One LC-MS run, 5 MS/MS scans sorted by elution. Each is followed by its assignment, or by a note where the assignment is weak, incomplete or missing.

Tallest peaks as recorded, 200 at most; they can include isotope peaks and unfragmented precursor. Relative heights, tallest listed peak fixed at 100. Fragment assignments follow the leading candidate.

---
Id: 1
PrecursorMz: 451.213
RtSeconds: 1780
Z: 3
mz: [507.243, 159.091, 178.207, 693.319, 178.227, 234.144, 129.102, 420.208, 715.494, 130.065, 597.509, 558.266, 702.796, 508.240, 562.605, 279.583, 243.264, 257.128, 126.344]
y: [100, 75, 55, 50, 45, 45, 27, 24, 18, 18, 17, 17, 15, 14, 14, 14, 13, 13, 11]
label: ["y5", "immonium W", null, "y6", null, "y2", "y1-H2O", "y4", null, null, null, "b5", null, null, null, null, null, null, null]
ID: GGK(+114.04)NSTWSGESK (prob. 90%)
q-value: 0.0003
Precursor neutral mass: 1350.617 Da

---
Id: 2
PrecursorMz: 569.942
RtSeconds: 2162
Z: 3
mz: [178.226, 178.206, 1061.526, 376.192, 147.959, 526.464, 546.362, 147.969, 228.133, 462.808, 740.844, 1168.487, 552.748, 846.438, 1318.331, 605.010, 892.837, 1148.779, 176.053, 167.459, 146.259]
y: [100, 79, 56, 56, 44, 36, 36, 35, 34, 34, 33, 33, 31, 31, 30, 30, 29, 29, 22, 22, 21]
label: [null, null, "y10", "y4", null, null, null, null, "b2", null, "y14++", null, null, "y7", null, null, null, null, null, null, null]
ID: VQC(+57.02)STASGAEVK(+114.04)GSGR (prob. 90%)
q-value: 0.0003
Precursor neutral mass: 1706.804 Da

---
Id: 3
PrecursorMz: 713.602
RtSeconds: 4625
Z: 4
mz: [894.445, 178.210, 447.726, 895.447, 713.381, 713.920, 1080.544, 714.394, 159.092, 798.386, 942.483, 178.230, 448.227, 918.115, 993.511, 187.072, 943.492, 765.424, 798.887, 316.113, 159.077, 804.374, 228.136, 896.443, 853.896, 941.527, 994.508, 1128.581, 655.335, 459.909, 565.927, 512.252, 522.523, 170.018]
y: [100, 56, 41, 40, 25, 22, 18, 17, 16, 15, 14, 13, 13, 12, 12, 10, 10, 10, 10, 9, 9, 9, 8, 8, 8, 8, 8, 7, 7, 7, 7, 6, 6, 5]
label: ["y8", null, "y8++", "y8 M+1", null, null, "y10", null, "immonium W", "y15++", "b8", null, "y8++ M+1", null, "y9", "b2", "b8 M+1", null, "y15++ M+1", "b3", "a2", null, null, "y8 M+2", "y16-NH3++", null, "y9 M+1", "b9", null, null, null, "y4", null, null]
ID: DAETGK(+114.04)ILWQGTEDLSVPGVEHEAR (prob. 90%)
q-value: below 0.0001
Precursor neutral mass: 2850.379 Da

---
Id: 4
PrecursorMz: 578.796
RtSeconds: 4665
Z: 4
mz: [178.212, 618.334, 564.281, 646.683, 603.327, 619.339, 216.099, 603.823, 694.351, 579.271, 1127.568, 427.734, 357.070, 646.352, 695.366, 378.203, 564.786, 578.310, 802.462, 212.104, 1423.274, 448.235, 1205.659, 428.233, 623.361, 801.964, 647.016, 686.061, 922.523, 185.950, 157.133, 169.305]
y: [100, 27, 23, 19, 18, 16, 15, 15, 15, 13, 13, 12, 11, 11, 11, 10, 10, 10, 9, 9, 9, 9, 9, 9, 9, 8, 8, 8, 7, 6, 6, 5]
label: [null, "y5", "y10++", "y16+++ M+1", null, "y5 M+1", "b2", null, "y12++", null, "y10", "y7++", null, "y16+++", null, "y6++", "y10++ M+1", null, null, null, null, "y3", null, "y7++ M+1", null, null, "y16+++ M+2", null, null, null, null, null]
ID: SQC(+57.02)PPIK(+114.04)FISADVHGIWSR (prob. 90%)
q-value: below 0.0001
Precursor neutral mass: 2311.155 Da

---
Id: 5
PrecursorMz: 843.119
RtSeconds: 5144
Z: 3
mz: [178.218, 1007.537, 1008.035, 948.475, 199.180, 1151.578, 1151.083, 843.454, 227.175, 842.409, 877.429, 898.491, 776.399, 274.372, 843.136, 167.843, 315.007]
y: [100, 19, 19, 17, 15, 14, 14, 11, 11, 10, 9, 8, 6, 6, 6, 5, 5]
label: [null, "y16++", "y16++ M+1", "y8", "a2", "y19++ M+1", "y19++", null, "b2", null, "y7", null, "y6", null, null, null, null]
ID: IITADPK(+114.04)KELENLATSLEHYK (prob. 50%) / IITADPKK(+114.04)ELENLATSLEHYK (prob. 35%)
Localization is not certain.
Precursor neutral mass: 2526.335 Da

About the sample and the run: Biological source: Homo sapiens. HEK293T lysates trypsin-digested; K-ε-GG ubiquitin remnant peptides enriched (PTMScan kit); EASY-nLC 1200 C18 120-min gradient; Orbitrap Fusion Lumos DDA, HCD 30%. Sample details: strain: HEK293T; material: cells; genotype: mysterin RING finger mutant (H4014N) overexpression; extract: K-ε-GG ubiquitin remnant peptide enrichment. Peptides were generated by digestion with trypsin. How were the spectra acquired? On Orbitrap Fusion Lumos, using HCD.